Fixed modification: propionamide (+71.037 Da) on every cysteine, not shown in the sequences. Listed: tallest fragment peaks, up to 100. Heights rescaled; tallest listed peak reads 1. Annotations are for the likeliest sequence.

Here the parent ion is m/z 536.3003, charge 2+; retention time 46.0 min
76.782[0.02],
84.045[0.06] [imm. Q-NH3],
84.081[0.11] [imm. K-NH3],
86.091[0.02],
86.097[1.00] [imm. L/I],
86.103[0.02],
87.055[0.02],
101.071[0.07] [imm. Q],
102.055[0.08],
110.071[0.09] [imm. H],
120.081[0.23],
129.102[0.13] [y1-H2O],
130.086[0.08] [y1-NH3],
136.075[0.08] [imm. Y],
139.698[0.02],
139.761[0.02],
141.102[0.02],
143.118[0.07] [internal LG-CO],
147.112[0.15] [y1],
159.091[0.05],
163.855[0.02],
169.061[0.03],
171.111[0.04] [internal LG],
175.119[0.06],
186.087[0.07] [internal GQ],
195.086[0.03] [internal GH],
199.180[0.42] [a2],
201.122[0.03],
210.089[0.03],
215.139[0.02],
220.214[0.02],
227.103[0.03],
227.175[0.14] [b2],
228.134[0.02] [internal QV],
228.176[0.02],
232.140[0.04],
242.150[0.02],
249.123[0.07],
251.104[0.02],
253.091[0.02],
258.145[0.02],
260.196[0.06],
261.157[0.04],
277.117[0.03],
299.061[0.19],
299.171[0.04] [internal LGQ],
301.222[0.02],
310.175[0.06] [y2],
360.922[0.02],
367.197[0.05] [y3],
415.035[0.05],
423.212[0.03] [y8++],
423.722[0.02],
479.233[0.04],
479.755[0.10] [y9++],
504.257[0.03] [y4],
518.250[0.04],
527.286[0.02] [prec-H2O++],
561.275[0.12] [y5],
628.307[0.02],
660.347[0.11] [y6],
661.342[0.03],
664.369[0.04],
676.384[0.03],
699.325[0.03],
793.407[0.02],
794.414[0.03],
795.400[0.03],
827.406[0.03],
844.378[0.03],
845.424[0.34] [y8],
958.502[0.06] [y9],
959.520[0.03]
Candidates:
#1 ILGQVGHGYK (confidence 99%)
Mods: none
Calculated monoisotopic mass: 1070.5873 Da
Precursor error: -1.1 ppm
Matched intensity: 66%
Protein match: Short/branched chain specific acyl-CoA dehydrogenase, mitochondrial (ACADSB, Q5EAD4)
Position in protein: 275-284
Cleavage: one end was not made by the enzyme

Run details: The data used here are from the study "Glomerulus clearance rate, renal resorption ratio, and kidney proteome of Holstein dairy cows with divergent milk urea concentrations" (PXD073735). Organism of origin: Bos taurus. The study asks why Holstein dairy cows with high milk urea concentrations have lower renal clearance of urea, uric acid and creatinine. It compares renal clearance and the kidney cortex and medulla proteome of 9 high-milk-urea cows with 9 low-milk-urea cows kept on the same diet. Protease used: trypsin. Instrument = Q Exactive HF.